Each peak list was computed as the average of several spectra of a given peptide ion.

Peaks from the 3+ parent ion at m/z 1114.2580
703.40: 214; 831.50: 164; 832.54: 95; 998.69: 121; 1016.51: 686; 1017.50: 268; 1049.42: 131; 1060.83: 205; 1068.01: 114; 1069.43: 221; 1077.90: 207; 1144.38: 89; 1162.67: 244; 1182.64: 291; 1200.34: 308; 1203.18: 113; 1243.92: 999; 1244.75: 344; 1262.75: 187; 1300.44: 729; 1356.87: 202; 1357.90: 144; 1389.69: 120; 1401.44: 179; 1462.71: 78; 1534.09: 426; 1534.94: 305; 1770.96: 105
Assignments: 703.40 -> y6 | 831.50 -> y7 | 832.54 -> y7 iso1 | 1162.67 -> y10 | 1200.34 -> y24^2+ | 1243.92 -> y25^2+ | 1300.44 -> y26^2+ | 1356.87 -> y27^2+ | 1389.69 -> y12 | 1534.09 -> b31^2+ | 1770.96 -> y17
Assignment: GKDIQSLLSNLSVGSAPAAAAQVTTEKPSEDKK 90%
Modifications: none
Explained intensity: 49%
Bonds covered: 10 of 32
Residues whose order the peaks leave open: G1-S6, N10-A16, P17-A21, Q22-V23, T24-E26, P28-D31

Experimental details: Derived from Plasmodium falciparum. Fragmentation type: CID. Fragment m/z values are accurate only to about 0.5.